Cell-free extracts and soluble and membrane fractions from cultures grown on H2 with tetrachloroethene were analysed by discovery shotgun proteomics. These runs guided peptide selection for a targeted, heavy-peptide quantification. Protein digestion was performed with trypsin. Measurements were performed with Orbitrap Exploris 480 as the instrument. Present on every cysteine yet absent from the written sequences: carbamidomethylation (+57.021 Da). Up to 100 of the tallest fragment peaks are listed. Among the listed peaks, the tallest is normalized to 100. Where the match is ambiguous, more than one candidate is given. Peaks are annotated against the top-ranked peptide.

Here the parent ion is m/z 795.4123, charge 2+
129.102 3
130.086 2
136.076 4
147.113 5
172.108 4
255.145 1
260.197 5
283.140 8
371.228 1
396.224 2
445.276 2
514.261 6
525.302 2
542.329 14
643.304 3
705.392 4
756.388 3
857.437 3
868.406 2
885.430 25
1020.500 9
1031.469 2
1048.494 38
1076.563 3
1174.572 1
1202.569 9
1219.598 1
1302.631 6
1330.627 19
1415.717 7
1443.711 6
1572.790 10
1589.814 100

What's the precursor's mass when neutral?
The expression (m/z − 1.00728) × 2 evaluates to 1588.810 Da.

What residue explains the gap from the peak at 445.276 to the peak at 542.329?
The observed gap, 97.053, agrees with the residue mass of proline (P), 97.053.

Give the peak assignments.
y1 147.113
y2 260.197
y4 445.276
y5 542.329
y6 705.392
y9 1076.563
b4 514.261
b5 643.304
b6 756.388
b7 885.430
b8 1048.494
b10 1202.569
b11 1330.627
b12 1443.711
y1-H2O 129.102
y1-NH3 130.086
y3-NH3 371.228
y5-NH3 525.302
y10-NH3 1174.572
y11-H2O 1302.631
y12-H2O 1415.717
b7-NH3 868.406
b8-NH3 1031.469
a7 857.437
a8 1020.500
parent 1589.814
int(PGQ) 283.140
int(PGQI) 396.224
imm. Y 136.076

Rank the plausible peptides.
RIEDELEYPGQIK
Est. probability: 0.99

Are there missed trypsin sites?
1, on the C-terminal side of R1.

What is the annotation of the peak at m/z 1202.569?
The signal at m/z 1202.569 is annotated b10: the first 10 residues (RIEDELEYPG), charge 1+.

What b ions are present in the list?
b4, b5, b6, b7, b8, b10, b11 and b12.

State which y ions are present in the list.
y1, y2, y4, y5, y6 and y9.